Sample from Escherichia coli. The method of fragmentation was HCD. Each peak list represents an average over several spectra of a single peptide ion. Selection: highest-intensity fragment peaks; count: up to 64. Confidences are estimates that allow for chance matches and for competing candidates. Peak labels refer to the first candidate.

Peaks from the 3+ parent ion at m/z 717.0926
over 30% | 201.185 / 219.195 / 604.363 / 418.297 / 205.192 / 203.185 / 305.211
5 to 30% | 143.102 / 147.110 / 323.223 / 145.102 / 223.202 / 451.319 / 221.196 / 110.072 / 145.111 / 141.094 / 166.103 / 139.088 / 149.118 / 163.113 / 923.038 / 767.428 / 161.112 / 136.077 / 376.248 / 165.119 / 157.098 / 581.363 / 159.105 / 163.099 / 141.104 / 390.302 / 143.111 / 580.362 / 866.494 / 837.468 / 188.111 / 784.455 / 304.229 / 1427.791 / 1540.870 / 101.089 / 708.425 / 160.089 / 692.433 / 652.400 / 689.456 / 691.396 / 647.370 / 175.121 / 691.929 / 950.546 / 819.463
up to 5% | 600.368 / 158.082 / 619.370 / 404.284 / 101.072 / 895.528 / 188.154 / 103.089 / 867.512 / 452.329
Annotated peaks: 418.297: b1, 305.211: tag ion, 451.319: y1, 767.428: b4, 136.077: immonium Y, 581.363: b2, 390.302: a1, 580.362: y2, 866.494: y9^2, 837.468: y4, 708.425: y3, 692.433: y6^2 M+1, 652.400: b3, 691.396: y3-NH3, 691.929: y6^2, 950.546: y5, 819.463: y4-H2O, 600.368: b5^2, 101.072: immonium Q, 452.329: y1 M+1
Likeliest peptide: [iTRAQ8plex]-IYADK[iTRAQ8plex]LEQEK[iTRAQ8plex], 99%
PTMs: an iTRAQ 8-plex tag on the N-terminus, an iTRAQ 8-plex tag on K5 and an iTRAQ 8-plex tag on K10
Formula: C76[13C]21H161N22[15N]3O28
Calculated mass: 2148.2558 Da
Intensity explained: 23%
Protein: 2-oxoglutarate dehydrogenase E1 component (sucA, P0AFG3)
Protein's organism: Escherichia coli